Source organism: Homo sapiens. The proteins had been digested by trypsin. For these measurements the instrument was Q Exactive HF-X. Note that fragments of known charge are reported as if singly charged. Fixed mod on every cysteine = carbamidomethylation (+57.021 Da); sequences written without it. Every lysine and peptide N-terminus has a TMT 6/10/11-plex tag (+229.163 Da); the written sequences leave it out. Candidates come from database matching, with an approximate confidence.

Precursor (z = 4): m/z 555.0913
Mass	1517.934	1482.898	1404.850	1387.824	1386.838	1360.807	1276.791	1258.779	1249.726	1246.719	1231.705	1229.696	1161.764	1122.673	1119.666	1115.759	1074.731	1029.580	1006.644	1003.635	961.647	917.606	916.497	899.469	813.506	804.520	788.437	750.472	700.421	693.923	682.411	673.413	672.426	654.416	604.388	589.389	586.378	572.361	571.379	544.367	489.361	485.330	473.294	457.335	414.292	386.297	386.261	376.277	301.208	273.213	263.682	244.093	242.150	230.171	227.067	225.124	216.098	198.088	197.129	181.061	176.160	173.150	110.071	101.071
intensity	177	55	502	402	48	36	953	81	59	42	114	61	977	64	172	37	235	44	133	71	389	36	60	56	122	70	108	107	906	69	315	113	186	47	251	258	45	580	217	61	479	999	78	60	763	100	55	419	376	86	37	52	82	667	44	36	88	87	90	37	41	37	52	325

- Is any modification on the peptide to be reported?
  No, none to report.

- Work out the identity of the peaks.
  101.071: Q immonium, 198.088: int SQ-H2O, 216.098: int SQ, 230.171: cleaved tag, 242.150: int QL, 244.093: int QD, 273.213: a1, 301.208: b1, 376.277: y1, 386.297: a2, 414.292: b2, 457.335: a3, 473.294: int KD, 485.330: b3, 489.361: y2, 544.367: a4, 572.361: b4, 586.378: y3-H2O, 604.388: y3, 672.426: a5, 673.413: int DSLK, 682.411: b5-H2O, 693.923: y8-H2O++, 700.421: b5, 750.472: y9-H2O++, 813.506: b6, 961.647: y4, 1074.731: y5, 1161.764: y6, 1258.779: y7-H2O, 1276.791: y7, 1386.838: y8-H2O, 1387.824: y8-NH3, 1404.850: y8, 1517.934: y9

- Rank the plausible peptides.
  ALASQLQDSLKDLK 99%

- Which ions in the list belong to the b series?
  b1, b2, b3, b4, b5 and b6.

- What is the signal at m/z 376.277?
  m/z 376.277 corresponds to y1, i.e. the last residue (K), charge 1+.